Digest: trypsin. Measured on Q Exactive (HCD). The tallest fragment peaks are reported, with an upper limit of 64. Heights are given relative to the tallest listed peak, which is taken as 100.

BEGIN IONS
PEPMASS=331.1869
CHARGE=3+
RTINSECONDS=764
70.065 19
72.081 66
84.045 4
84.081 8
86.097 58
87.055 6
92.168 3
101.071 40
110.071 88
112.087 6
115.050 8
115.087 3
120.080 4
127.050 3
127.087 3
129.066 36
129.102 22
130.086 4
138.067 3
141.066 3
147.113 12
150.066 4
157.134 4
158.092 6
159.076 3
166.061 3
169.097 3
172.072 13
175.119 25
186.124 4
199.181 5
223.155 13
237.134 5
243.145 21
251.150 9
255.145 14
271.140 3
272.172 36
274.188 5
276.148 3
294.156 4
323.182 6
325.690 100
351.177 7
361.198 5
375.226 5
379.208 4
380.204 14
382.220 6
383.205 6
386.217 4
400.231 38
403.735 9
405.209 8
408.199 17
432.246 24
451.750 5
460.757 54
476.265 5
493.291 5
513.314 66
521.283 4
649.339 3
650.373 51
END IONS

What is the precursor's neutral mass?
Applying (m/z − 1.00728) × 3 yields 990.539 Da.

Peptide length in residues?
8 residues in total.

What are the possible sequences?
QGRSPYKR, probability 0.95

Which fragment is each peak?
m/z 101.071: a1
m/z 175.119: y1
m/z 432.246: y7(2+)
m/z 70.065: Imm-P
m/z 403.735: y6(2+)
m/z 84.081: Imm-K-17
m/z 112.087: Imm-R-17
m/z 158.092: a2
m/z 84.045: Imm-Q-17

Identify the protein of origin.
PR domain-containing protein 11 (Prdm11, A2AGX3), residues 278 to 285.

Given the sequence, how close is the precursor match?
Compared with the calculated m/z (331.1859), the error amounts to +3.0 ppm.